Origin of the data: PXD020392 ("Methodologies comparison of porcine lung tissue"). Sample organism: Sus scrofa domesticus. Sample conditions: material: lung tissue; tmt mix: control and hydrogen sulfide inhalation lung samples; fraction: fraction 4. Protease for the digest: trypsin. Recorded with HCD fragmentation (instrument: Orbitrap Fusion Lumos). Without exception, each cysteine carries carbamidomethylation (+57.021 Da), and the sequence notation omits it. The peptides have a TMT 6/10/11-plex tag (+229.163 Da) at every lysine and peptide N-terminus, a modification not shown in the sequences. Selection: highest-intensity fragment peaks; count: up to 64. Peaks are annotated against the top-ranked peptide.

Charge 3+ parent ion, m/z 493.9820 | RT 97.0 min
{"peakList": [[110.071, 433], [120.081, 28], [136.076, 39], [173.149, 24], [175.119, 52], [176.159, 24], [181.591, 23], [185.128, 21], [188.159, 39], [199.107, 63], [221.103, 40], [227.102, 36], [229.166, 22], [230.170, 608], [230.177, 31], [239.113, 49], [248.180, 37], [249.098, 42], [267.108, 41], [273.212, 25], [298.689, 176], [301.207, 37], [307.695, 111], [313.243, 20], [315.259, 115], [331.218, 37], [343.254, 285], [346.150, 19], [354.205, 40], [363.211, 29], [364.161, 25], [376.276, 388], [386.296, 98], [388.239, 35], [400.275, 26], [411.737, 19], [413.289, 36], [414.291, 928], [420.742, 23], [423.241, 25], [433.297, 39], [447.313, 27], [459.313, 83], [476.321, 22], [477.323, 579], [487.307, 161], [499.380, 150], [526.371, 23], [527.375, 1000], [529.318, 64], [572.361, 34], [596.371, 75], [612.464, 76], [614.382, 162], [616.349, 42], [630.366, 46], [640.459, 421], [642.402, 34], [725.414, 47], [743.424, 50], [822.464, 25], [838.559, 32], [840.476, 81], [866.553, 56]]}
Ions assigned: y1+ +K (376.276), y2+ +T (477.323), y3+ +H (614.382), y3++ (307.695), y4+ +E (743.424), y5+ +P (840.476), y5++ (420.742), b1+ +L (343.254), b2+ +A (414.291), b3+ +L (527.375), b4+ +L (640.459), b6+ +PE (866.553), y2-H2O+ (459.313), y3-H2O+ (596.371), y3-H2O++ (298.689), y4-H2O+ (725.414), y4-H2O++ (363.211), y5-H2O+ (822.464), y5-H2O++ (411.737), a1+ (315.259), a2+ (386.296), a3+ (499.380), a4+ (612.464), a6+ (838.559), internal AL (185.128), internal PE-CO (199.107), internal HT-H2O (221.103), internal PE (227.102), internal HT (239.113), internal EH-H2O (249.098), internal EH (267.108), internal PEH-H2O (346.150), internal PEH (364.161), immonium H (110.071), whole tag (230.170)
Candidate peptides:
* LALLPEHTK	0.99
PTMs: only the fixed ones | Elemental formula: C63[13C]8H120N14[15N]2O17 | Theoretical neutral mass: 1478.9226 Da | Mass error: +1.0 ppm | Backbone bonds with an ion: 8 of 8 | Measured neutral mass: 1478.924 Da | Residues the ladder does not order: none